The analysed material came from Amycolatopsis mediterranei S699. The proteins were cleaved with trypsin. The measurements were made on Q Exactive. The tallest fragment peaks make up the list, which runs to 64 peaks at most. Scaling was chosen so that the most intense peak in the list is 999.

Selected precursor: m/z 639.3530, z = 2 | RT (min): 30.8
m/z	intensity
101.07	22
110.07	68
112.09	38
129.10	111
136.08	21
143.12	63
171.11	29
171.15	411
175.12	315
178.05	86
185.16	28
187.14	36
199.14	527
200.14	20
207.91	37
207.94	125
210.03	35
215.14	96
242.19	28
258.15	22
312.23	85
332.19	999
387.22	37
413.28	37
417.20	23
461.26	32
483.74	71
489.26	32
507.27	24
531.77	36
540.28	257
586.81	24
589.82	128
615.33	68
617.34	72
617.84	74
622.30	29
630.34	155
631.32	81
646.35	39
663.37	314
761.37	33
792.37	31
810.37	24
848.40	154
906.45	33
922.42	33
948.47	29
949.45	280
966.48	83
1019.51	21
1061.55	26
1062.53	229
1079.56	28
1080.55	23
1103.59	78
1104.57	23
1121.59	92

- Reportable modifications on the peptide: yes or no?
  No, there is none to report.

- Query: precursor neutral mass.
  Evaluating 2 × (m/z − 1.00728) gives 1276.691 Da.

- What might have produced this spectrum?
  VVITSDGQFRR [0.99]

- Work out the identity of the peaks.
  101.07  imm. Q
112.09  imm. R-NH3
171.15  a2
175.12  y1
187.14  internal-IT-CO
199.14  b2
215.14  internal-IT
312.23  b3
332.19  y5++
413.28  b4
417.20  internal-ITSD
461.26  y3-NH3
483.74  y8++
489.26  internal-GQFR
531.77  y9-NH3++
540.28  y9++
589.82  y10++
615.33  b6
630.34  precursor-H2O++
646.35  y5-NH3
663.37  y5
761.37  y6-NH3
848.40  y7-NH3
948.47  y8-H2O
949.45  y8-NH3
966.48  y8
1061.55  y9-H2O
1062.53  y9-NH3
1079.56  y9
1103.59  b10

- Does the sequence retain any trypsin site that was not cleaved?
  Yes, 1; the enzyme did not cut after R10.

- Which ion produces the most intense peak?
  You are looking at y5++ at m/z 332.19, which corresponds to the last 5 residues (GQFRR), charge 2+.

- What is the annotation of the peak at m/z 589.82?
  Assignment for m/z 589.82: y10++, i.e. the last 10 residues (VITSDGQFRR), charge 2+.